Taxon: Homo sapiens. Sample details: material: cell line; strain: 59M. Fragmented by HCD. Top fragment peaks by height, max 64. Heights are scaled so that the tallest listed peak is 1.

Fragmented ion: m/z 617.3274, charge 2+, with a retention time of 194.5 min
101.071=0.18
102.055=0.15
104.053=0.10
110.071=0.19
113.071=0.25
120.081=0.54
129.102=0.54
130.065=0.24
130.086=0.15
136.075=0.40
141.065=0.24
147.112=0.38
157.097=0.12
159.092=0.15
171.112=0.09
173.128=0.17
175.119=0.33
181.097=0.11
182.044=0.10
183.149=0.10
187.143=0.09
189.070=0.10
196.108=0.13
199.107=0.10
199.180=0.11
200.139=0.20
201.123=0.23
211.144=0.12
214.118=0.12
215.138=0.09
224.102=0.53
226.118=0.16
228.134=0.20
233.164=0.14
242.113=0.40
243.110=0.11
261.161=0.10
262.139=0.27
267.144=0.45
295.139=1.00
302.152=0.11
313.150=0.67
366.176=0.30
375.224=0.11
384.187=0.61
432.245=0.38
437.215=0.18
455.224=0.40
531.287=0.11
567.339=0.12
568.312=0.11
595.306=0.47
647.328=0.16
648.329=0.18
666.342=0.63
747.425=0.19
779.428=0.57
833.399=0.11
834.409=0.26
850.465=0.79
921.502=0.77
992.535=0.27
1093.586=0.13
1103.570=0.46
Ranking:
* [+43.0058]-PTAAAIAYGLDK (prob. 50%)
* [+43.0058]-PTAAALAYGLDK (prob. 50%)
Mass alone cannot separate the I and L versions.
Neutral mass: 1232.640 Da
Fragment annotation under the best match: 147.112: y1, 262.139: y2, 375.224: y3, 432.245: y4, 595.306: y5, 666.342: y6, 779.428: y7, 850.465: y8, 921.502: y9, 992.535: y10, 1093.586: y11, 141.065: b1, 242.113: b2, 313.150: b3, 384.187: b4, 455.224: b5, 568.312: b6, 129.102: y1-H2O, 130.086: y1-NH3, 648.329: y6-H2O, 224.102: b2-H2O, 295.139: b3-H2O, 366.176: b4-H2O, 437.215: b5-H2O, 113.071: a1, 214.118: a2, 171.112: internal-GL, 136.075: Y immonium